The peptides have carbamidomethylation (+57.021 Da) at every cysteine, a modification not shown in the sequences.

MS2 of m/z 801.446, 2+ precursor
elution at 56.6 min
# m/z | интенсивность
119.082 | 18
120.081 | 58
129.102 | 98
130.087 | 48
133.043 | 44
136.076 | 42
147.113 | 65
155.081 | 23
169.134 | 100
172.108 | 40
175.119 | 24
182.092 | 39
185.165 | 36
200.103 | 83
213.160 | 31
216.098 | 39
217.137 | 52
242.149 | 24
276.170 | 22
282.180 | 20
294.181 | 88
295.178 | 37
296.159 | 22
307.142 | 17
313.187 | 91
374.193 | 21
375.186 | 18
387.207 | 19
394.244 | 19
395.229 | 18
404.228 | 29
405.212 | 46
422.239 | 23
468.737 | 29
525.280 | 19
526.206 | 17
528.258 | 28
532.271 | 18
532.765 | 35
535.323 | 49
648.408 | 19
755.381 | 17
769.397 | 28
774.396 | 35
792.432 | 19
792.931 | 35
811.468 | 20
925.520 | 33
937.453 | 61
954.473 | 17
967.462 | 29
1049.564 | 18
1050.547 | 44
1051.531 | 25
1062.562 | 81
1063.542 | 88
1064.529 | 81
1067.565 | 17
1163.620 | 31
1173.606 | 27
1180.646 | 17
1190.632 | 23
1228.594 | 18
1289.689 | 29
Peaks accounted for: 129.10 = y1-H2O, 313.19 = b3, 294.18 = y2, 200.10 = b2, 1062.56 = y8, 147.11 = y1, 937.45 = b8-NH3, 120.08 = Imm-F, 535.32 = y4, 130.09 = y1-NH3, 405.21 = y3-NH3, 1050.55 = b9-NH3, 136.08 = Imm-Y, 172.11 = a2, 182.09 = b2-H2O, 295.18 = b3-H2O, 185.17 = int. IV-CO, 792.93 = p-NH3++, 774.40 = b7-NH3, 925.52 = y7, 213.16 = int. IV, 1163.62 = b10-NH3, 1289.69 = y10, 404.23 = y3-H2O, 468.74 = b8-H2O++, 528.26 = int. HNYI, 1173.61 = y9-NH3, 242.15 = int. LQ, 1190.63 = y9, 422.24 = y3, 296.16 = b3-NH3, 276.17 = y2-H2O, 811.47 = y6, 792.43 = p-H2O++, 648.41 = y5, 525.28 = b9-H2O++, 394.24 = b4-H2O, 387.21 = b7-H2O++, 395.23 = b4-NH3, 1067.57 = b9, 1180.65 = b10, 954.47 = b8
Top hit: QAIVQHNYILQFK
Confidence: 99%
Mods: none; Monoisotopic mass: 1600.8726 Da; Bonds covered: 11 of 12; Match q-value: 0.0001; Measured neutral mass: 1600.877 Da

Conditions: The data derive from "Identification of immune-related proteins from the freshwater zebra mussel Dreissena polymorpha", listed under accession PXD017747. Sample organism: Dreissena polymorpha. Digestion: trypsin. Measurements were performed with Q Exactive HF as the instrument.